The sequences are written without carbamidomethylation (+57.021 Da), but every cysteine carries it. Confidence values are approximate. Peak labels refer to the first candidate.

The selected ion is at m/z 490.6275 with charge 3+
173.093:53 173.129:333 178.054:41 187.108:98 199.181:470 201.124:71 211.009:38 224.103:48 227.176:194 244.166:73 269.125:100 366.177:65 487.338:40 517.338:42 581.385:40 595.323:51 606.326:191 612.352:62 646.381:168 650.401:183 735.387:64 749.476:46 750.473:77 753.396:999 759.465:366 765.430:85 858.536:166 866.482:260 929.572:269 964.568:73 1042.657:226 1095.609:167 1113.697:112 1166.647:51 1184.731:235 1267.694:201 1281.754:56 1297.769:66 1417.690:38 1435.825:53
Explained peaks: 517.338 y4, 646.381 y5 +E, 759.465 y6 +L, 858.536 y7 +V, 929.572 y8 +A, 1042.657 y9 +I, 1113.697 y10 +A, 1184.731 y11 +A, 612.352 b6, 1281.754 y12-NH3, 269.125 b2-NH3, 595.323 b6-NH3
Plausible peptides:
1. K(+43.01)NAAIAVLEELKK (50%)
2. (+43.01)-KNAAIAVLEELKK (40%)
The doubt is over which residue is modified.
Source protein: Double-stranded RNA-binding protein Staufen homolog 1 (STAU1, O95793)
Protein positions: 239-251

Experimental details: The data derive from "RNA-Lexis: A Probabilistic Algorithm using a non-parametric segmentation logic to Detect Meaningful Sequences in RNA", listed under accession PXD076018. The biological source of the sample is Homo sapiens. Proteolysis: trypsin. Analysis was carried out on Orbitrap Exploris 480. Processing: isotope clusters collapsed and converted to charge 1; other peaks left as measured.